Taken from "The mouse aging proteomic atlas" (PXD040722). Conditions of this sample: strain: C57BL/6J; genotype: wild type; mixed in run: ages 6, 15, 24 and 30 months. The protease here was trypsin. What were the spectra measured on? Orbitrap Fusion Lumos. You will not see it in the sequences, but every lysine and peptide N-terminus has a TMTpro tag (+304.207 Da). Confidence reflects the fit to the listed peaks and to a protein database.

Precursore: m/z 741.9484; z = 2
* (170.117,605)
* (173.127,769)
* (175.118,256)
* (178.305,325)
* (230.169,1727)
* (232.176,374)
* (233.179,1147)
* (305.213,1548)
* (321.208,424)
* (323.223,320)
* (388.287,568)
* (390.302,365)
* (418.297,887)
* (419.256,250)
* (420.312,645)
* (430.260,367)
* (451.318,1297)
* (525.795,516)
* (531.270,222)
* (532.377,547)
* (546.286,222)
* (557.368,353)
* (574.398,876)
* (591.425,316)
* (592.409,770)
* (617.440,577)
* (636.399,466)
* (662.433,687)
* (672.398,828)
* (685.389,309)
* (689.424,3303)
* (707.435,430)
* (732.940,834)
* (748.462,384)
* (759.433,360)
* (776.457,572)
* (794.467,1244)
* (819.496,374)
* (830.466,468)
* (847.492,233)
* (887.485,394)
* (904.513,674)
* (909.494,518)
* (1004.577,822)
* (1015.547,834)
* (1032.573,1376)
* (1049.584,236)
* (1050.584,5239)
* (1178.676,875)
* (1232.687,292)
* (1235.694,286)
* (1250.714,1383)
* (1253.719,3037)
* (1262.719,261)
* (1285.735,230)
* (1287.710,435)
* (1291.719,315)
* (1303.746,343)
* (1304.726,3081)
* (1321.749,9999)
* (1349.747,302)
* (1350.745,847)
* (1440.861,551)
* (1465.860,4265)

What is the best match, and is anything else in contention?
- IRDSAGQK | 0.99

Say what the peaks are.
305.213 intact tag
390.302 a(1)
418.297 b(1)
451.318 y(1)
557.368 b(2)-NH3
574.398 b(2)
636.399 y(3)
672.398 b(3)-NH3
689.424 b(3)
707.435 y(4)
732.940 prec-H2O(2+)
748.462 a(4)
759.433 b(4)-NH3
776.457 b(4)
794.467 y(5)
819.496 a(5)
830.466 b(5)-NH3
847.492 b(5)
887.485 b(6)-NH3
904.513 b(6)
909.494 y(6)
1004.577 a(7)
1015.547 b(7)-NH3
1032.573 b(7)

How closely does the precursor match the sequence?
Referenced to the computed m/z of 741.9478, the error is +0.8 ppm.